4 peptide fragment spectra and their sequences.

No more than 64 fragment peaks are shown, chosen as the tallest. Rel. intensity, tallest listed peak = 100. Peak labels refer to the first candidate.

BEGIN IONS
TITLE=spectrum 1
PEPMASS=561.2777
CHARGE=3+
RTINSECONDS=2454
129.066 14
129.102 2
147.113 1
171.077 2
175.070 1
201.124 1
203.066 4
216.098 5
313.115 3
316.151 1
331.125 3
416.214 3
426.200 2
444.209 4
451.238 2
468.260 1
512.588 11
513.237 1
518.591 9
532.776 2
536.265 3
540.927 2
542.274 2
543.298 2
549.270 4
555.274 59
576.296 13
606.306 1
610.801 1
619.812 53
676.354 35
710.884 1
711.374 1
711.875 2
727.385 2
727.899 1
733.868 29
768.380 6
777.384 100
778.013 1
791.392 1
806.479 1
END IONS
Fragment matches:
  147.113 y1
  468.260 y7^2
  532.776 y8^2
  576.296 y9^2
  619.812 y10^2
  676.354 y11^2
  733.868 y12^2
  777.384 y13^2
  518.591 y13^3
  542.274 y14^3
  129.066 b2
  216.098 b3
  331.125 b4
  444.209 b5
  129.102 y1-H2O
  610.801 y10-H2O^2
  768.380 y13-H2O^2
  313.115 b4-H2O
  426.200 b5-H2O
  416.214 a5
  555.274 precursor-H2O^3
  175.070 internal-SS
  201.124 internal-LS
  203.066 internal-SD
  316.151 internal-SDL
Putative peptide: GASDLSSEEGWRLFK (0.99)
Mods: none
Calculated mass: 1680.8107 Da
Intensity explained: 90%

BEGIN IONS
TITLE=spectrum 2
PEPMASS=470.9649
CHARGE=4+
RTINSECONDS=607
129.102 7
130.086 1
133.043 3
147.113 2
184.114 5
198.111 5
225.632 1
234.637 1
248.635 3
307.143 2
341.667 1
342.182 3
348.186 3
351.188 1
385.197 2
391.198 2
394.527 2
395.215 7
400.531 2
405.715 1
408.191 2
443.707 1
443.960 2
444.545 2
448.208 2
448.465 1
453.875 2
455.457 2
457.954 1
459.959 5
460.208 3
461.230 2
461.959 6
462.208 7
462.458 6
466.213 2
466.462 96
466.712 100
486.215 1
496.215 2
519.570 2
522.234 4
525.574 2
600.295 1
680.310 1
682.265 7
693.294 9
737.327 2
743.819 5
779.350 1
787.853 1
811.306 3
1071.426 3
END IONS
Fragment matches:
  147.113 y1
  307.143 y2
  408.191 y3
  522.234 y4
  682.265 y5
  811.306 y6
  1071.426 y8
  693.294 y11^2
  743.819 y12^2
  496.215 y12^3
  395.215 b3
  198.111 b3^2
  248.635 b4^2
  341.667 b6^2
  405.715 b7^2
  600.295 b10^2
  400.531 b10^3
  680.310 b11^2
  453.875 b11^3
  737.327 b12^2
  787.853 b13^2
  525.574 b13^3
  129.102 y1-H2O
  130.086 y1-NH3
  466.462 precursor-H2O^4
  466.712 precursor-NH3^4
  133.043 imm. C(cam)
Putative peptide: RTHTGEKPYEC(cam)NTC(cam)K (0.99)
Mods: carbamidomethylation on C11 and carbamidomethylation on C14
Calculated mass: 1879.8305 Da
Intensity explained: 80%

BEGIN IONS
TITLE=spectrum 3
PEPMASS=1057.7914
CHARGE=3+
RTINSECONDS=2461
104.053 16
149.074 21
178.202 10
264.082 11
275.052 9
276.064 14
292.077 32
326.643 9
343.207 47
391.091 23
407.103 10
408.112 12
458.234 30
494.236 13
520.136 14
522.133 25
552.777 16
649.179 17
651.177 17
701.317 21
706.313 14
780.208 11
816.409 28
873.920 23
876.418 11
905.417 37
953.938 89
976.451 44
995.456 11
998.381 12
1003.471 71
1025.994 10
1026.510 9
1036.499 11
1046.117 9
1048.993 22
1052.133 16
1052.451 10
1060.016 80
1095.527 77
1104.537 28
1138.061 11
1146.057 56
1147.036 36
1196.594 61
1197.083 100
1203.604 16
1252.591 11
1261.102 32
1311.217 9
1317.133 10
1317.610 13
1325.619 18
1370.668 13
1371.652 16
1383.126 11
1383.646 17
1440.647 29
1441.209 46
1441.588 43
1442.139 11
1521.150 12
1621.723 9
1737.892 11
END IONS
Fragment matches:
  343.207 y3
  458.234 y4
  701.317 y7
  905.417 y9
  976.451 y10
  1104.537 y11
  552.777 y11^2
  1203.604 y12
  816.409 y17^2
  873.920 y18^2
  953.938 y19^2
  1003.471 y20^2
  1060.016 y21^2
  1095.527 y22^2
  1146.057 y23^2
  1196.594 y24^2
  1261.102 y25^2
  1325.619 y26^2
  1383.126 y27^2
  1440.647 y28^2
  292.077 b2
  407.103 b3
  522.133 b4
  651.177 b5
  780.208 b6
  1252.591 y25-NH3^2
  1441.588 b28-H2O^2
  264.082 a2
  1052.133 precursor-NH3^3
  276.064 internal-C(cam)D
  391.091 internal-C(cam)DD
  520.136 internal-C(cam)DDE
  104.053 imm. M
Putative peptide: MC(cam)DDEETTALVC(cam)DNGSGLVKAGFAGDDAPR (0.99)
Mods: carbamidomethylation on C2 and carbamidomethylation on C12
Calculated mass: 3170.3591 Da
Intensity explained: 67%

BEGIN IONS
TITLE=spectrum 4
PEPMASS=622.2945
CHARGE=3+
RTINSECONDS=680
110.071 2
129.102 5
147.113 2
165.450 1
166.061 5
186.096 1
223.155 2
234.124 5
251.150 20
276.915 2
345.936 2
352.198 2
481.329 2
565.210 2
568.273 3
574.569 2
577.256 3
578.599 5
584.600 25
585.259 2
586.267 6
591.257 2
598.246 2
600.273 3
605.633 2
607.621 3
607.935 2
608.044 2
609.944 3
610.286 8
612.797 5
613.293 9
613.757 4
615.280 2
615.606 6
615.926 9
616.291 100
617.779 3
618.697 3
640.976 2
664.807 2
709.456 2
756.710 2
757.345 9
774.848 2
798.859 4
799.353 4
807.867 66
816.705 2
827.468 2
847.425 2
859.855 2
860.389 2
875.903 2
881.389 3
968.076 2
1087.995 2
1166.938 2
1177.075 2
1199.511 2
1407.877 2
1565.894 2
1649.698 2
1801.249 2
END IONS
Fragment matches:
  147.113 y1
  1199.511 y9
  757.345 y12^2
  807.867 y13^2
  584.600 y14^3
  251.150 b2
  352.198 b3
  129.102 y1-H2O
  591.257 y9-H2O^2
  798.859 y13-H2O^2
  799.353 y13-NH3^2
  223.155 a2
  616.291 precursor-H2O^3
  110.071 imm. H
Putative peptide: IHTGEKPYEC(cam)KQC(cam)SK (0.90)
Mods: carbamidomethylation on C10 and carbamidomethylation on C13
Calculated mass: 1863.8608 Da
Intensity explained: 62%

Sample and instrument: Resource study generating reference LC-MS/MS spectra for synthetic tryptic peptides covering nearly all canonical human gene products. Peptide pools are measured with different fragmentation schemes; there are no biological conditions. MS/MS fragmentation: HCD. The peptides are synthetic standards.